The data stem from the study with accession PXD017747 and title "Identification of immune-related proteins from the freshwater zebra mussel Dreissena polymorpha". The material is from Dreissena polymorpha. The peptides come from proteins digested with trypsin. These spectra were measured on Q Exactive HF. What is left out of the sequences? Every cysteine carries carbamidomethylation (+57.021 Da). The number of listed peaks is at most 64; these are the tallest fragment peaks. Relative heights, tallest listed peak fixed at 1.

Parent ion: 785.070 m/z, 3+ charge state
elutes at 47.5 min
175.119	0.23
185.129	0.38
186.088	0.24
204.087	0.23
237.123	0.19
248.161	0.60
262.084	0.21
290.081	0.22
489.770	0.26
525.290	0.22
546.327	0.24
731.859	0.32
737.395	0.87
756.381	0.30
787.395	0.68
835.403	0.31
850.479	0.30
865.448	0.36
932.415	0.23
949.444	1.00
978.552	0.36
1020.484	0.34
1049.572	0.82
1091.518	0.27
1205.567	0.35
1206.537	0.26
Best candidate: LASTVHQLQAVNAANCENAITK - 99%
Elemental formula: C98H165N31O34S; Theoretical neutral mass: 2352.1856 Da; Intensity explained: 74%; Cleavages seen: 12 of 21; Protein: Fibrinogen C-terminal domain-containing protein (DPMN_054848, A0A9D4CRE8); Location: 160-181; Taxon: Dreissena polymorpha; Observed mass: 2352.188 Da; Stretches of unproven order: L1-A2, S3-Q7, C16-E17, N18-I20, T21-K22
Peak identities: [(949.444, "y8"), (737.395, "b7"), (1049.572, "b10"), (248.161, "y2"), (185.129, "b2"), (978.552, "b9"), (1205.567, "y11"), (1020.484, "y9"), (835.403, "y7"), (850.479, "b8"), (1091.518, "y10"), (489.770, "b9(2+)"), (186.088, "int. NA"), (546.327, "y5"), (932.415, "y8-17"), (525.290, "b10(2+)"), (290.081, "int. CE"), (262.084, "int. CE-28")]